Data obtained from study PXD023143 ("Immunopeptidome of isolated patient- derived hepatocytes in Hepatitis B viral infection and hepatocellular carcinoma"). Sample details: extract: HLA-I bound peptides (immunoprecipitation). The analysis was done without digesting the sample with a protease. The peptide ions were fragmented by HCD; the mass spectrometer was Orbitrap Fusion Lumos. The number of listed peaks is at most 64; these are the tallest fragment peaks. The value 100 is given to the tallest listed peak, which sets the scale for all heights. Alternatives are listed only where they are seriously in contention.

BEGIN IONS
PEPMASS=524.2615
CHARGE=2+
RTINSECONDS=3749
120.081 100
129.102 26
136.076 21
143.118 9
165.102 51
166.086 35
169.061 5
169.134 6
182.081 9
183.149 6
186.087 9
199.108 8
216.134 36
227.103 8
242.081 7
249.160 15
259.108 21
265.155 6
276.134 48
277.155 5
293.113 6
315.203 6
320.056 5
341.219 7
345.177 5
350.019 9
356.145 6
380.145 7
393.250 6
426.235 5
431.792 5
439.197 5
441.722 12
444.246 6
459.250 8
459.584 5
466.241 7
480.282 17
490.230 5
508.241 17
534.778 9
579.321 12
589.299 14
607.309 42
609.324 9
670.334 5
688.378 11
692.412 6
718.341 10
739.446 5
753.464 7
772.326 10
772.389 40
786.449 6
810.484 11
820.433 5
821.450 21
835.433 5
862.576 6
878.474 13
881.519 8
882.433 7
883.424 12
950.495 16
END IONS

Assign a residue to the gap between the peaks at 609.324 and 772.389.
The two peaks differ by 163.065; this matches tyrosine (Y), residue mass 163.063.

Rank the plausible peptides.
FQYESKVF [0.99]

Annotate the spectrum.
imm. F 120.081; imm. Y 136.076; y1 166.086; b2-17 259.108; y2 265.155; b2 276.134; internal SKV 315.203; internal ESK 345.177; internal YES 380.145; y3 393.250; b3 439.197; b7^2 441.722; internal ESKV 444.246; y4 480.282; internal YESK 508.241; y5 609.324; y6 772.389; b7 882.433; y7-17 883.424

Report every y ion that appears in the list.
y1, y2, y3, y4, y5 and y6.